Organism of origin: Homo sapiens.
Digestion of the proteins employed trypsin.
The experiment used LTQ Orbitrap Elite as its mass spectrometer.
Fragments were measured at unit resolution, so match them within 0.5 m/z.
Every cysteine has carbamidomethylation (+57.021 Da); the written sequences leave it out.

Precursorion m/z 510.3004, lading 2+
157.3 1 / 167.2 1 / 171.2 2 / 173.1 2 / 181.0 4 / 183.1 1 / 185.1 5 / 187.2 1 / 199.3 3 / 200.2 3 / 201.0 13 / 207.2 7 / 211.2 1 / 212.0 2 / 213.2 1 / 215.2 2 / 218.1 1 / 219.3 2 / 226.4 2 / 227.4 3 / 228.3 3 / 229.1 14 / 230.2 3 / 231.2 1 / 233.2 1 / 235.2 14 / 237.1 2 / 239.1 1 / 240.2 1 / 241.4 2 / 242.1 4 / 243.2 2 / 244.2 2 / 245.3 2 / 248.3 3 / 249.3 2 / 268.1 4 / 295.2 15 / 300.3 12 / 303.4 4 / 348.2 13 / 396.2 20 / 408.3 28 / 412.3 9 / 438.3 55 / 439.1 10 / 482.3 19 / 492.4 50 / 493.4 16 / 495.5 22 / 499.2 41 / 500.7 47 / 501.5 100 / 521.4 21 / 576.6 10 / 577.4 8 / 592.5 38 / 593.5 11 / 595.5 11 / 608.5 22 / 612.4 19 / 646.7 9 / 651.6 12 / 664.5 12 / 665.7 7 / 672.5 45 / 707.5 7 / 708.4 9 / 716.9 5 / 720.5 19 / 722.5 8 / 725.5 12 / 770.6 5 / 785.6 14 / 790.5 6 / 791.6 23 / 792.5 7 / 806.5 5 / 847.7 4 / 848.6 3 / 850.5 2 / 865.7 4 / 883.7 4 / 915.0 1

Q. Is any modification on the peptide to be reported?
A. Yes - a heavy SILAC label on R9.

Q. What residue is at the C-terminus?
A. R = arginine.

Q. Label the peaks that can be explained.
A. [(501.5, "precursor-H2O++"), (499.2, "b5"), (592.5, "y5"), (408.3, "y3"), (791.6, "y7"), (521.4, "y4"), (396.2, "y7++"), (612.4, "b6"), (720.5, "y6"), (482.3, "b5-NH3"), (295.2, "y2"), (229.1, "b2"), (201.0, "a2"), (300.3, "b3"), (725.5, "b7"), (593.5, "y5 iso1"), (708.4, "b7-NH3"), (707.5, "b7-H2O"), (792.5, "y7 iso1"), (181.0, "y1")]

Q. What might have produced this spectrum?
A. DLAQALINR(+6.02) - very high

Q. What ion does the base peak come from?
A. The ion precursor-H2O++ accounts for m/z 501.5: the whole peptide after loss of water.